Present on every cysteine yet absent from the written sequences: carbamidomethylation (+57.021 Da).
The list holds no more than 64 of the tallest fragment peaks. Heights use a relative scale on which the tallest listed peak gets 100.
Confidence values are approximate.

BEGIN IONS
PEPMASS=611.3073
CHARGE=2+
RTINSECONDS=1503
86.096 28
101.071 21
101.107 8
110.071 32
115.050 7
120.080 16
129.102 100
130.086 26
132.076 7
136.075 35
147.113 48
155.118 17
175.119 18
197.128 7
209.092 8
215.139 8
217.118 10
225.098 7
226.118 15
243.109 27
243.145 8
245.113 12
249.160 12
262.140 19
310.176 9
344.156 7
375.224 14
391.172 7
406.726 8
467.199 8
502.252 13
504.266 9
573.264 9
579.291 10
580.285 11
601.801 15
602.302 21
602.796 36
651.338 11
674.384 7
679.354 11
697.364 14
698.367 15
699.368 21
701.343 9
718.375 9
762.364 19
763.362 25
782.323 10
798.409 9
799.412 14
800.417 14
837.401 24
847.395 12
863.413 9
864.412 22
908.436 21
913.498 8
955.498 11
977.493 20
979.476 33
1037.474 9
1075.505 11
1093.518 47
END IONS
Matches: {"KNAAGEFELDK": "firm"}
Calculated mass: 1220.6037 Da
Bonds covered: 9 of 10
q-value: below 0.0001
Fragment matches:
m/z 86.096: Imm-L/I
m/z 101.107: a1
m/z 120.080: Imm-F
m/z 129.102: y1-H2O
m/z 130.086: y1-NH3
m/z 147.113: y1
m/z 226.118: b2-NH3
m/z 243.145: b2
m/z 245.113: y2-NH3
m/z 262.140: y2
m/z 375.224: y3
m/z 504.266: y4
m/z 602.302: p-H2O²⁺
m/z 602.796: p-NH3²⁺
m/z 651.338: y5
m/z 762.364: y6-H2O
m/z 837.401: y7
m/z 847.395: b8
m/z 908.436: y8
m/z 979.476: y9
m/z 1075.505: b10
m/z 1093.518: y10

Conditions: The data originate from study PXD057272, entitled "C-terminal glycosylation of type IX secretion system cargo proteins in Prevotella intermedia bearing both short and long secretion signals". Sample organism: Prevotella intermedia ATCC 25611 = DSM 20706. Proteins were digested with trypsin. Acquisition instrument: Orbitrap Fusion Lumos.